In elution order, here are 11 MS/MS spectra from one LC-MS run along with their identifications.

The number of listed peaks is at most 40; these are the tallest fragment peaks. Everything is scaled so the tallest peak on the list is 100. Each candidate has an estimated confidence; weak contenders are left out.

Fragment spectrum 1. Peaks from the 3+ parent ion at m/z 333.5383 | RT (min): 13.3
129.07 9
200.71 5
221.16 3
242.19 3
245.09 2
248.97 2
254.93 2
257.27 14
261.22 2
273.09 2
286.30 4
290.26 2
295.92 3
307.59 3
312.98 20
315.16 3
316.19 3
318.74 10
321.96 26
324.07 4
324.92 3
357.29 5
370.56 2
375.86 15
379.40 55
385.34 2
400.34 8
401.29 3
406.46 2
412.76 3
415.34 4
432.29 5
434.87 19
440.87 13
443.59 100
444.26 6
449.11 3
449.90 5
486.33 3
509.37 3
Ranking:
#1 IKDELPKR [99%]
Formula: C44H79N13O13
Precursor error: +1.0 ppm
Labelled peaks: 443.59 -> y7²⁺, 379.40 -> y6²⁺, 321.96 -> y5²⁺, 312.98 -> y5-H2O²⁺, 257.27 -> y4²⁺, 400.34 -> y3, 357.29 -> b3, 242.19 -> b2, 401.29 -> y3 M+1, 486.33 -> b4

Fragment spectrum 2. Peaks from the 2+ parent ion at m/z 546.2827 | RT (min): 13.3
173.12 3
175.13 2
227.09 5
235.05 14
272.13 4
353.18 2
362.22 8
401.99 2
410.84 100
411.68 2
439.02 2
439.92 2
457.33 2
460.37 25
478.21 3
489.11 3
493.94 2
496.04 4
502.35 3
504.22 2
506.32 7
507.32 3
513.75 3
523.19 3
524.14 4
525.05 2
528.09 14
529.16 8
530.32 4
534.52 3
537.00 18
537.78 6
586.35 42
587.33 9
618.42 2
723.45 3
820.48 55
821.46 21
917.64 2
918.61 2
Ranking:
#1 TAVPHPQADR [99%]
Formula: C46H74N16O15
Precursor error: -1.0 ppm
Labelled peaks: 410.84 -> y7²⁺, 820.48 -> y7, 586.35 -> y5, 460.37 -> y8²⁺, 821.46 -> y7 M+1, 537.00 -> precursor-H2O²⁺, 587.33 -> y5 M+1, 362.22 -> y6²⁺, 506.32 -> b5, 723.45 -> y6, 173.12 -> b2, 507.32 -> b5 M+1, 175.13 -> y1

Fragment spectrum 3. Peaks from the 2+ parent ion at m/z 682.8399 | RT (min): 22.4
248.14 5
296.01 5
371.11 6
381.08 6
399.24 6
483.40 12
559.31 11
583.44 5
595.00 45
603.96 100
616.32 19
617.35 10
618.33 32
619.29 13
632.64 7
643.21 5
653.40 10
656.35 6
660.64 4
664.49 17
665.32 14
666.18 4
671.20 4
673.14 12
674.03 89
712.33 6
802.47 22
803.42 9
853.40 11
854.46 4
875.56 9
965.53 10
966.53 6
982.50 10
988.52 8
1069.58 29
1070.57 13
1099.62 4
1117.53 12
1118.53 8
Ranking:
#1 TGHSESIYIETK [99%]
Formula: C59H93N15O22
Precursor error: +2.4 ppm
Labelled peaks: 603.96 -> y10²⁺, 674.03 -> precursor-H2O²⁺, 595.00 -> y10-H2O²⁺, 1069.58 -> y9, 1070.57 -> y9 M+1, 1117.53 -> b10, 559.31 -> b10²⁺, 853.40 -> y7, 982.50 -> y8, 965.53 -> y8-NH3, 653.40 -> y5, 875.56 -> b8, 1118.53 -> b10 M+1, 988.52 -> b9, 632.64 -> y11²⁺, 966.53 -> y8-NH3 M+1, 712.33 -> b7, 248.14 -> y2, 854.46 -> y7 M+1, 1099.62 -> b10-H2O

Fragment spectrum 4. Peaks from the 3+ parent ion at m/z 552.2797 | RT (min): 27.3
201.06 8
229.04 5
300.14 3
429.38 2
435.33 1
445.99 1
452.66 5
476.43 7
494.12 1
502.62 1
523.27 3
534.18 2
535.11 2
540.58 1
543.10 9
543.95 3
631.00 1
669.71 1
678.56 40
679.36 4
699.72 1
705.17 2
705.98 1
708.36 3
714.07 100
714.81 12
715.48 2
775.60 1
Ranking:
#1 DIAPIHTQQQGAGYR [90%]
Formula: C71H111N23O23
Precursor error: -3.0 ppm
Labelled peaks: 714.07 -> y13²⁺, 678.56 -> y12²⁺, 201.06 -> a2, 476.43 -> y13³⁺, 452.66 -> y12³⁺, 229.04 -> b2, 300.14 -> b3, 523.27 -> y5

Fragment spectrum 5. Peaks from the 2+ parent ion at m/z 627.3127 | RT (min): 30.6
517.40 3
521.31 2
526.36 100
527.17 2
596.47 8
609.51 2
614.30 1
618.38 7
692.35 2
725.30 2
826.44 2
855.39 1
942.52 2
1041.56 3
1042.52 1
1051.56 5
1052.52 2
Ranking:
#1 TTPGATGFIGM(+15.99)GK [90%]
Formula: C54H88N14O18S
Precursor error: -1.1 ppm
Labelled peaks: 526.36 -> y11²⁺, 618.38 -> precursor-H2O²⁺, 1051.56 -> y11, 517.40 -> y11-H2O²⁺, 1052.52 -> y11 M+1, 521.31 -> y5

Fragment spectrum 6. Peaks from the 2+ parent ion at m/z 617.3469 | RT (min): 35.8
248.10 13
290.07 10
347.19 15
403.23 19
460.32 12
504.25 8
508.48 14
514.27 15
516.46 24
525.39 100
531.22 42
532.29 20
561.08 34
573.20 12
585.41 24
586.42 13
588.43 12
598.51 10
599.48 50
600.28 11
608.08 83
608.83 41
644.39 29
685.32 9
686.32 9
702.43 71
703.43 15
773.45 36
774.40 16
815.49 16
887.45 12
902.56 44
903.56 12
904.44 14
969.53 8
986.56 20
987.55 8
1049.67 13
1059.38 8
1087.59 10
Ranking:
#1 LAM(+15.99)SLNQIVTK [99%]
Formula: C53H96N14O17S
Precursor error: -0.5 ppm
Labelled peaks: 525.39 -> y9²⁺, 608.08 -> precursor-H2O²⁺, 702.43 -> y6, 902.56 -> y8, 561.08 -> y10²⁺, 516.46 -> y9-H2O²⁺, 986.56 -> b9, 774.40 -> b7, 815.49 -> y7, 347.19 -> y3, 703.43 -> y6 M+1, 514.27 -> b5-H2O, 1049.67 -> y9, 248.10 -> y2, 588.43 -> y5, 460.32 -> y4, 887.45 -> b8, 903.56 -> y8 M+1, 1087.59 -> b10, 685.32 -> y6-NH3, 987.55 -> b9 M+1, 504.25 -> a5, 969.53 -> b9-NH3

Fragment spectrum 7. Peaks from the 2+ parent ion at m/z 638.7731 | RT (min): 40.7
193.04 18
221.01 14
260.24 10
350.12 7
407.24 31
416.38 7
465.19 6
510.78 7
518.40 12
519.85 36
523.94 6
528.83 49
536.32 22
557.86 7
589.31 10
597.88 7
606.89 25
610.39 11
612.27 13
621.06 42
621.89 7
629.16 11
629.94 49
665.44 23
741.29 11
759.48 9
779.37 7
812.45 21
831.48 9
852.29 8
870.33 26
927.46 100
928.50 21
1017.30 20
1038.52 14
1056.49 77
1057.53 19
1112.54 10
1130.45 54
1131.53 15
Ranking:
#1 GYEDM(+15.99)EEFLK [99%]
Formula: C56H81N11O21S
Precursor error: -1.0 ppm
Labelled peaks: 927.46 -> y7, 1056.49 -> y8, 1130.45 -> b9, 528.83 -> y8²⁺, 629.94 -> precursor-H2O²⁺, 519.85 -> y8-H2O²⁺, 407.24 -> y3, 870.33 -> b7, 665.44 -> y5, 536.32 -> y4, 812.45 -> y6, 928.50 -> y7 M+1, 1017.30 -> b8, 1057.53 -> y8 M+1, 193.04 -> a2, 1131.53 -> b9 M+1, 221.01 -> b2, 1038.52 -> y8-H2O, 612.27 -> b5, 518.40 -> y4-H2O, 741.29 -> b6, 610.39 -> y9²⁺, 1112.54 -> b9-H2O, 260.24 -> y2, 852.29 -> b7-H2O, 350.12 -> b3, 465.19 -> b4

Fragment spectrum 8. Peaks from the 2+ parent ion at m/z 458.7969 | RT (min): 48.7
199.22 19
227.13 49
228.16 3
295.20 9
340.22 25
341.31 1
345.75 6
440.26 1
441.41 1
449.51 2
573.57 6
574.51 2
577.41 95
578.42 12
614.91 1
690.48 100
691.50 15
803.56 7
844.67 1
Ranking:
#1 ILIPGYLK [90%]
Formula: C46H77N9O10
Precursor error: -0.1 ppm
Labelled peaks: 690.48 -> y6, 577.41 -> y5, 227.13 -> b2, 340.22 -> b3, 199.22 -> a2, 691.50 -> y6 M+1, 578.42 -> y5 M+1, 803.56 -> y7, 345.75 -> y6²⁺

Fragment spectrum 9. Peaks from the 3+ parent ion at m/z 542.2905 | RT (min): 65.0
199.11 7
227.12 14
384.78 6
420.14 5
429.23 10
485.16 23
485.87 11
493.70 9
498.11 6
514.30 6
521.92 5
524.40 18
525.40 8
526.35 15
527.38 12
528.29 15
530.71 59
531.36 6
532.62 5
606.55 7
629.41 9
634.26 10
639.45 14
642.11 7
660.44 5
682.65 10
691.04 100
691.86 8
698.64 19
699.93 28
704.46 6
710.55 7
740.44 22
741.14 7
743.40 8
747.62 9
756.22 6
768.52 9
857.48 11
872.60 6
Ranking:
#1 ILIDALENNTFYAK [99%]
Formula: C75H117N17O23
Precursor error: -0.7 ppm
Labelled peaks: 691.04 -> y12-H2O²⁺, 699.93 -> y12²⁺, 528.29 -> y4, 526.35 -> b5, 639.45 -> b6, 227.12 -> b2, 857.48 -> y7, 429.23 -> y7²⁺, 629.41 -> y5, 493.70 -> y8²⁺, 768.52 -> b7, 747.62 -> y13-H2O²⁺, 743.40 -> y6, 704.46 -> b12²⁺, 384.78 -> b7²⁺

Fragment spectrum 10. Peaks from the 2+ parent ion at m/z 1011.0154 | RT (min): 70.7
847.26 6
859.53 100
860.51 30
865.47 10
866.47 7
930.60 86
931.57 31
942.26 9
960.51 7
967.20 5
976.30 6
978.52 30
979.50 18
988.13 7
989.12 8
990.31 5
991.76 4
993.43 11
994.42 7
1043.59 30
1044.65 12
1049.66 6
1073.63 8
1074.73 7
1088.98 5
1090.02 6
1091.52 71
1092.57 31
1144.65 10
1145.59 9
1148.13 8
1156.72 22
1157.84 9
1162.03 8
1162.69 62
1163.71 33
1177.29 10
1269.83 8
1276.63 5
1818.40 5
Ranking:
#1 DMQFTEIIIAPSIQTEGK [90%]
Formula: C89H145N21O30S
Precursor error: -1.2 ppm
Labelled peaks: 859.53 -> y8, 930.60 -> y9, 1091.52 -> b9, 1162.69 -> b10, 1163.71 -> b10 M+1, 931.57 -> y9 M+1, 1092.57 -> b9 M+1, 860.51 -> y8 M+1, 1043.59 -> y10, 978.52 -> b8, 1156.72 -> y11, 979.50 -> b8 M+1, 1044.65 -> y10 M+1, 865.47 -> b7, 1144.65 -> b10-H2O, 1157.84 -> y11 M+1, 1269.83 -> y12, 1073.63 -> b9-H2O, 866.47 -> b7 M+1, 960.51 -> b8-H2O

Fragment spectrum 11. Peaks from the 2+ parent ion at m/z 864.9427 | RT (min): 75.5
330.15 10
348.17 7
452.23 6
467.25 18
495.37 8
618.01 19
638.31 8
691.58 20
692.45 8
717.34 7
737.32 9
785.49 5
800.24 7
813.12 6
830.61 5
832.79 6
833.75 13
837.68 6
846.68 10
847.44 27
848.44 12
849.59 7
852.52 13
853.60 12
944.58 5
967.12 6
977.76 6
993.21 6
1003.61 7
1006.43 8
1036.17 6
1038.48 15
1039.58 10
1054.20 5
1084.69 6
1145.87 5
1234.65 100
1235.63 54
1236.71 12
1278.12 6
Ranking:
#1 FSLFPVWDVSVGGYR [99%]
Formula: C84H117N19O21
Precursor error: +2.1 ppm
Labelled peaks: 1234.65 -> y11, 1235.63 -> y11 M+1, 691.58 -> b6 or y12²⁺, 618.01 -> y11²⁺, 467.25 -> a4, 1038.48 -> y9, 852.52 -> y8, 1039.58 -> y9 M+1, 330.15 -> b3-H2O, 737.32 -> y7, 495.37 -> b4, 638.31 -> y6, 348.17 -> b3, 452.23 -> y4

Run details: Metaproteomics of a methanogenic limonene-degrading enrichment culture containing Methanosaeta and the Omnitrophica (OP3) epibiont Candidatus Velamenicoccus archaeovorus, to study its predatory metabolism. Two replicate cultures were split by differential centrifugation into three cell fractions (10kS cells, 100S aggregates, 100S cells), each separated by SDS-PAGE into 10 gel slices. The sample: run type: fraction series; organism: Methanosaeta and Candidatus Velamenicoccus archaeovorus (enrichment culture); material: cells; medium: methanogenic medium with limonene as carbon source; extract: 10 000 S pellet (10kS cells); fraction: gel slice 10. Digestion was done with trypsin. Setup: LTQ Orbitrap Velos, CID. MS2 resolution: low (0.5 m/z tolerance).